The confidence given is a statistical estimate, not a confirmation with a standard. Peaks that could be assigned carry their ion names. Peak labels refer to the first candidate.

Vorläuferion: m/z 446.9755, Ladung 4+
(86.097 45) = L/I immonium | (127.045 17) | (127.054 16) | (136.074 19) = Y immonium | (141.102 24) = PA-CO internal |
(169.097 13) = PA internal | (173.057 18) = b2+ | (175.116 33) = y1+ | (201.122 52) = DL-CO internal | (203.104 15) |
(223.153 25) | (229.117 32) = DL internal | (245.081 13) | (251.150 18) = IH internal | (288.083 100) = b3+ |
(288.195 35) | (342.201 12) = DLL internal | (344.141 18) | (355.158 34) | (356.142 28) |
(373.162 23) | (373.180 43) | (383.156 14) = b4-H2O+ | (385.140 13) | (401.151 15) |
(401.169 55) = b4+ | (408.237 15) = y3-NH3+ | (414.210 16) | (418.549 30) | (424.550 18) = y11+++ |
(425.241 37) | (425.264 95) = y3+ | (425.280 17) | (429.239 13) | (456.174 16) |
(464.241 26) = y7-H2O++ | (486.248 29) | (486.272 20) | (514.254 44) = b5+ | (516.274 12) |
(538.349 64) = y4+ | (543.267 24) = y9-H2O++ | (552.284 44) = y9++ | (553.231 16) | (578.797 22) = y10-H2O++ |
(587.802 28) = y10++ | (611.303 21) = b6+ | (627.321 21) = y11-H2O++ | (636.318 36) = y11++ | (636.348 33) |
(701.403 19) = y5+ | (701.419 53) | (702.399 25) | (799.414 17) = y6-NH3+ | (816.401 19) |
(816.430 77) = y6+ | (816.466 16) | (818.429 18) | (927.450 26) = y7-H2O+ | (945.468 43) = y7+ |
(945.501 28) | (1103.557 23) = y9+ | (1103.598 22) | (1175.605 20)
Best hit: GDDLLPAGTEDYIHIR
Probability correct: 0.99
Precursor error: -0.7 ppm | Share of listed intensity explained: 60% | Bonds covered: 12 of 15 | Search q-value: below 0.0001 | Order not fixed by the main ion series: G1-D2, G8-T9, H14-I15

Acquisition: Species: Homo sapiens. Sample conditions: material: induced pluripotent stem cells; strain: 32R1-P32. For digestion, trypsin was used. MS instrument: TripleTOF 5600.